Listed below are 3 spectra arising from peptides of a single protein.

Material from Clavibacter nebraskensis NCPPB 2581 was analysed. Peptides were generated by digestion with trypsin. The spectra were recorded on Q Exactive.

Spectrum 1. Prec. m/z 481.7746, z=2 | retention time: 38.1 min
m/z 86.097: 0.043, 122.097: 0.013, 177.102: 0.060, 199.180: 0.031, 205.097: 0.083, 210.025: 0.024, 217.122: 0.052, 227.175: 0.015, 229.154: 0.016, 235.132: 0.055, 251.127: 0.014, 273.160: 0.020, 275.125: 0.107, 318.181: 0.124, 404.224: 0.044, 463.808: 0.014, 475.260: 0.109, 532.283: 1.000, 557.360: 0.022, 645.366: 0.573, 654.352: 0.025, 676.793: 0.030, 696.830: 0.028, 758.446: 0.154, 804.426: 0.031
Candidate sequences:
  GFLIGATAGR - 0.99
Ions assigned:
m/z 86.097: 0.043 [immonium L/I], 122.097: 0.013 [none], 177.102: 0.060 [a(2)], 199.180: 0.031 [internal LI-CO], 205.097: 0.083 [b(2)], 210.025: 0.024 [none], 217.122: 0.052 [none], 227.175: 0.015 [internal LI], 229.154: 0.016 [none], 235.132: 0.055 [none], 251.127: 0.014 [none], 273.160: 0.020 [none], 275.125: 0.107 [none], 318.181: 0.124 [b(3)], 404.224: 0.044 [y(4)], 463.808: 0.014 [none], 475.260: 0.109 [y(5)], 532.283: 1.000 [y(6)], 557.360: 0.022 [none], 645.366: 0.573 [y(7)], 654.352: 0.025 [none], 676.793: 0.030 [none], 696.830: 0.028 [none], 758.446: 0.154 [y(8)], 804.426: 0.031 [none]

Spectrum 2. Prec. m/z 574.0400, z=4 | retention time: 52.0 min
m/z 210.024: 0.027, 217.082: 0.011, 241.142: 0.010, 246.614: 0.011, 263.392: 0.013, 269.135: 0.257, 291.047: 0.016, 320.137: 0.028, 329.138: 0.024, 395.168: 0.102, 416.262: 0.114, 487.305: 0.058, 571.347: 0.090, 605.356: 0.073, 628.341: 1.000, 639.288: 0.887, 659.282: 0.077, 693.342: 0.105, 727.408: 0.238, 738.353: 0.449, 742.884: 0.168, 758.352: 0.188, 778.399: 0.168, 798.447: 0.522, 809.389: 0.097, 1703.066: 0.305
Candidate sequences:
  HAEGPFVAVTDFSHAVPDQIR - 0.99
Ions assigned:
m/z 210.024: 0.027 [none], 217.082: 0.011 [internal TD], 241.142: 0.010 [none], 246.614: 0.011 [b(5)^2+], 263.392: 0.013 [none], 269.135: 0.257 [none], 291.047: 0.016 [none], 320.137: 0.028 [b(3)-H2O], 329.138: 0.024 [none], 395.168: 0.102 [b(4)], 416.262: 0.114 [y(3)], 487.305: 0.058 [none], 571.347: 0.090 [none], 605.356: 0.073 [none], 628.341: 1.000 [y(5)], 639.288: 0.887 [b(6)], 659.282: 0.077 [none], 693.342: 0.105 [y(12)^2+], 727.408: 0.238 [y(6)], 738.353: 0.449 [b(7)], 742.884: 0.168 [y(13)^2+], 758.352: 0.188 [none], 778.399: 0.168 [y(14)^2+], 798.447: 0.522 [y(7)], 809.389: 0.097 [b(8)], 1703.066: 0.305 [none]

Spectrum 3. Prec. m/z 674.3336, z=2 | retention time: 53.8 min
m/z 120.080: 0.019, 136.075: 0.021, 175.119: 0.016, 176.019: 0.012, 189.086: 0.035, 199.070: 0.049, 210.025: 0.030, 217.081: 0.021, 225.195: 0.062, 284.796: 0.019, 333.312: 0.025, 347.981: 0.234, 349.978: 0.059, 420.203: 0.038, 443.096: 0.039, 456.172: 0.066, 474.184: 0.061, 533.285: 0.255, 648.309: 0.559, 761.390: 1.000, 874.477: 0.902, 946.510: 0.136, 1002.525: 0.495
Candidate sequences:
  DTEGALLDLMNR - 0.99
Ions assigned:
m/z 120.080: 0.019 [none], 136.075: 0.021 [none], 175.119: 0.016 [y(1)], 176.019: 0.012 [none], 189.086: 0.035 [a(2)], 199.070: 0.049 [b(2)-H2O], 210.025: 0.030 [none], 217.081: 0.021 [b(2)], 225.195: 0.062 [none], 284.796: 0.019 [none], 333.312: 0.025 [none], 347.981: 0.234 [none], 349.978: 0.059 [none], 420.203: 0.038 [y(3)], 443.096: 0.039 [none], 456.172: 0.066 [b(5)-H2O], 474.184: 0.061 [b(5)], 533.285: 0.255 [y(4)], 648.309: 0.559 [y(5)], 761.390: 1.000 [y(6)], 874.477: 0.902 [y(7)], 946.510: 0.136 [none], 1002.525: 0.495 [y(9)]

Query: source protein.
Pyruvate dehydrogenase E1 component (aceE, A0AAI9EKC6).

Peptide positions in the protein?
DTEGALLDLMNR (324-335), GFLIGATAGR (644-653), HAEGPFVAVTDFSHAVPDQIR (820-840).

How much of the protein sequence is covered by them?
43 out of 918 residues (5%).